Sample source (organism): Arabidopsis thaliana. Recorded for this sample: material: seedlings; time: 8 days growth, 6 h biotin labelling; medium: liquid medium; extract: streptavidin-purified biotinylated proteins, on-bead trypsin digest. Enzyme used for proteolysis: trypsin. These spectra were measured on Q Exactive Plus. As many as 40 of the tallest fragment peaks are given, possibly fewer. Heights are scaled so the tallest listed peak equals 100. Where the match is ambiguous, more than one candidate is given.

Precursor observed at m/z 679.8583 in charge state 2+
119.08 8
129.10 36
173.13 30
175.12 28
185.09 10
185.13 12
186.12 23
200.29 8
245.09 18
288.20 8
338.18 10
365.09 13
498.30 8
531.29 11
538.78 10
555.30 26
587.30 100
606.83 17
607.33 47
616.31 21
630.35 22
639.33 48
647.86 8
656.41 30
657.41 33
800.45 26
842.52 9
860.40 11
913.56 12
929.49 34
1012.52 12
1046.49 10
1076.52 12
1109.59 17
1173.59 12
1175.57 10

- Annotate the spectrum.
  y1 +R	175.12
y4 +EQV	531.29
y5 +V	630.35
y7 +GI	800.45
y8 +E	929.49
y9 +M[Oxidation]	1076.52
y9²⁺	538.78
y10 +P	1173.59
y10²⁺	587.30
b2 +GK	186.12
y10-CH4SO	1109.59
y10-CH4SO²⁺	555.30

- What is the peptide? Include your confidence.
  GKPM[Oxidation]EGIVEQVR 99%

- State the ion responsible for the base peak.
  Ion y10²⁺ is the peak at m/z 587.30: the last 10 residues (PMEGIVEQVR), charge 2+.